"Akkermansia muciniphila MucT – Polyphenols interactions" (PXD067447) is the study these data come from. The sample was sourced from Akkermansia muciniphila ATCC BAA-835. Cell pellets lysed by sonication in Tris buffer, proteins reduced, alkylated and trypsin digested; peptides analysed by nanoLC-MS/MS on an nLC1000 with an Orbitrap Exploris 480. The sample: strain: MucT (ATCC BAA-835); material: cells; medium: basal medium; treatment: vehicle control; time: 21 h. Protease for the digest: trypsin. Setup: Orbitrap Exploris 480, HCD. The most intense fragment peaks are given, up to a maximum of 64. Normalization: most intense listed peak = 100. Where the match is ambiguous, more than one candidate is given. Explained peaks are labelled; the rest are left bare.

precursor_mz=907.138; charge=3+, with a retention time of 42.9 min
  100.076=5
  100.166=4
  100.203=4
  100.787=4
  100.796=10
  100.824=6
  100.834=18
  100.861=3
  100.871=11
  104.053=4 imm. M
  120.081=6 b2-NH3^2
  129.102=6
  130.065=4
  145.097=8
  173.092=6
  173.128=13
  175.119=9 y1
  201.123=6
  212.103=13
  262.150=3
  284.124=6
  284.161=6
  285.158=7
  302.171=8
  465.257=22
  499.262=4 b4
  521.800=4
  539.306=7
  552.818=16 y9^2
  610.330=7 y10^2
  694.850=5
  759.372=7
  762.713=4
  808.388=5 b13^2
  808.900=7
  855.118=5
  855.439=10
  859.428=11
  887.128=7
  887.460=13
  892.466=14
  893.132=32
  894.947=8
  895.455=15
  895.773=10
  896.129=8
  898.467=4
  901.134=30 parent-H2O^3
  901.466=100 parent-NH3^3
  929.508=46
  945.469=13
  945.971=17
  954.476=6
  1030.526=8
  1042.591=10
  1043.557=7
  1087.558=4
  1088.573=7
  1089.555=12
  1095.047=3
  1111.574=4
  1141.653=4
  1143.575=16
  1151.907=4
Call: RVNERTMEELLEDYNRLIAQAR, weak, 60%
Measured neutral mass: 2718.392 Da